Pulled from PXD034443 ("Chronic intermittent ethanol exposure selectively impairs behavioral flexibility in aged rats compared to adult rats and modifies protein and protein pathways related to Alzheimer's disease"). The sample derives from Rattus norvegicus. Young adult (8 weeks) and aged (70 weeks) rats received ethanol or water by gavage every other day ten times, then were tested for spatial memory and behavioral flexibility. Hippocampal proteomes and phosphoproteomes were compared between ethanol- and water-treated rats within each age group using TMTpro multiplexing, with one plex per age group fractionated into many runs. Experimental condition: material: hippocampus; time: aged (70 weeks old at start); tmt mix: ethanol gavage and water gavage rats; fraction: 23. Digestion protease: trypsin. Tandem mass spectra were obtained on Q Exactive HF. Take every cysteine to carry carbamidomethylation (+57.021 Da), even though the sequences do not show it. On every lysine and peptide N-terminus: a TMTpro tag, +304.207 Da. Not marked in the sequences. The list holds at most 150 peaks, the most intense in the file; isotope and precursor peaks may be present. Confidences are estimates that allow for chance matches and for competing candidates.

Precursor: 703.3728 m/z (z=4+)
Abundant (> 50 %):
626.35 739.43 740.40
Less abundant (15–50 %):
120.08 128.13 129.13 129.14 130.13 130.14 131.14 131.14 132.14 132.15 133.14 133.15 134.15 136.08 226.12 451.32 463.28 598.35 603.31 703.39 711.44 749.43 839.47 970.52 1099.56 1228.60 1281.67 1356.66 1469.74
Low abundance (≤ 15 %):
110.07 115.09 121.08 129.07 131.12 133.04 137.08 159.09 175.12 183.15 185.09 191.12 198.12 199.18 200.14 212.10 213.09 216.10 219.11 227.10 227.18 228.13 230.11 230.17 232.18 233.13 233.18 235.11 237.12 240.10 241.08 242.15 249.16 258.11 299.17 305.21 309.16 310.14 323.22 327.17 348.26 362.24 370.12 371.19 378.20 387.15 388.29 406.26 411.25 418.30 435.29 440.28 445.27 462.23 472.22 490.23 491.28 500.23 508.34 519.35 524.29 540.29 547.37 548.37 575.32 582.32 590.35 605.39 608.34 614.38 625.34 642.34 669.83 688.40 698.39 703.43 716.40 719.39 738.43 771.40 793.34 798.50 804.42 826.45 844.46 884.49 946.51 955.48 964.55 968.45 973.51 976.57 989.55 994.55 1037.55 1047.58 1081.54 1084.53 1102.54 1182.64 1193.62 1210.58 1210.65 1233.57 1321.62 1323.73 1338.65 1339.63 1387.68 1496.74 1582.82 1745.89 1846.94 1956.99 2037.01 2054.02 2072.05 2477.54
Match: GTYLPQTYIIQEEMVVTEHVR
Assignment confidence: 99%
Could also be: none found
Chemical formula: C120[13C]7H201N29[15N]2O38S; Calculated monoisotopic mass: 2809.4645 Da; Intensity explained: 74%; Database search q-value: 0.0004; From protein: Integral membrane protein 2C (Itm2c, Q5PQL7); Measured neutral mass: 2809.462 Da
Interpreted peaks:
110.07 → Imm-H
128.13 → reporter
129.13 → reporter
129.14 → reporter
130.13 → reporter
130.14 → reporter
131.14 → reporter
131.14 → reporter
132.14 → reporter
132.15 → reporter
133.14 → reporter
133.15 → reporter
134.15 → reporter
136.08 → Imm-Y
137.08 → Imm-Y M+1
175.12 → y1
198.12 → int PQ-CO
199.18 → int II-CO
212.10 → int QT-H2O
226.12 → int PQ
227.18 → int II
230.11 → int QT
240.10 → int QE-H2O
242.15 → int IQ
258.11 → int QE
305.21 → whole tag
309.16 → int PQT-H2O
327.17 → int PQT
362.24 → b1
371.19 → int IQE
378.20 → int TYL
387.15 → int QEE
411.25 → y3
435.29 → a2
445.27 → b2-H2O
463.28 → b2
490.23 → int PQTY
500.23 → int IQEE
540.29 → y4
598.35 → a3
603.31 → int PQTYI
608.34 → b3-H2O
626.35 → b3
669.83 → y11-H2O++
711.44 → a4
716.40 → int PQTYII
739.43 → b4
740.40 → y6
839.47 → y7
964.55 → b6
970.52 → y8
1047.58 → b7-H2O
1081.54 → y9-H2O
1099.56 → y9
1210.58 → y10-H2O
1210.65 → b8-H2O
1228.60 → y10
1323.73 → b9-H2O
1338.65 → y11-H2O
1339.63 → y11-NH3
1356.66 → y11
1469.74 → y12
1582.82 → y13
1745.89 → y14
1846.94 → y15
1956.99 → y16-H2O
2072.05 → y17